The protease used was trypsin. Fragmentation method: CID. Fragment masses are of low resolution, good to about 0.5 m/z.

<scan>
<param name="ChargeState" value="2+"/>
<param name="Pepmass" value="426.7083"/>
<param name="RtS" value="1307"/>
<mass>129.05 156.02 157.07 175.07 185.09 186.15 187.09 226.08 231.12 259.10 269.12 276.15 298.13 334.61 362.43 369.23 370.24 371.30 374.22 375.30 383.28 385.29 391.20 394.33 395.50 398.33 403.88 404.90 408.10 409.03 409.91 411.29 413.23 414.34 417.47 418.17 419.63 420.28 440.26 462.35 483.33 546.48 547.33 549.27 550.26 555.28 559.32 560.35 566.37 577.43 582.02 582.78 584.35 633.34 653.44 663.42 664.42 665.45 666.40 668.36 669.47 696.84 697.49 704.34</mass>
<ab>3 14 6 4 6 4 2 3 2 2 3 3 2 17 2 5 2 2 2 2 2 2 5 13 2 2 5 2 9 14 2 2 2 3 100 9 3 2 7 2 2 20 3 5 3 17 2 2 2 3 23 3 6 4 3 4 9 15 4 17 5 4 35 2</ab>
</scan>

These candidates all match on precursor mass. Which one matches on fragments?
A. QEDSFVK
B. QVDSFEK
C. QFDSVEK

Final answer: C, QFDSVEK. For the b and y ions, the match counts are 2 for A, 3 for B and 6 for C.

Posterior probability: 0.95
Peak annotations: 462.35 -> y4, 391.20 -> b3, 374.22 -> b3-NH3, 417.47 -> parent-H2O++